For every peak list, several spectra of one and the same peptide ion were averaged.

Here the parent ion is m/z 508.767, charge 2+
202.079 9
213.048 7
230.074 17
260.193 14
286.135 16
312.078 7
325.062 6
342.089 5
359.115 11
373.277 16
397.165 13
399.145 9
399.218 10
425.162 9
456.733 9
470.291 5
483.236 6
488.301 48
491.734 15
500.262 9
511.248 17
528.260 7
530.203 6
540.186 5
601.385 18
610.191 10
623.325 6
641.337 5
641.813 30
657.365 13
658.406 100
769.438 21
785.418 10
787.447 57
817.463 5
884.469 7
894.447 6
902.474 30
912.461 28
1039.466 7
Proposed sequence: NDEGIDLLK
Reliability: 99%
Formula: C43H73N11O17; Share of listed intensity explained: 62%; Cleavages seen: 7 of 8; Order not shown by the fragments: L8-K9
Matched peaks: 260.19 (y2) | 373.28 (y3) | 488.30 (y4) | 601.39 (y5) | 658.41 (y6) | 787.45 (y7) | 902.47 (y8) | 230.07 (b2) | 359.12 (b3) | 470.29 (y4-H2O) | 769.44 (y7-H2O) | 884.47 (y8-H2O) | 213.05 (b2-NH3) | 342.09 (b3-NH3) | 202.08 (a2) | 286.14 (GID internal) | 399.22 (GIDL internal)

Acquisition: The sample derives from Zea mays. These are CID spectra.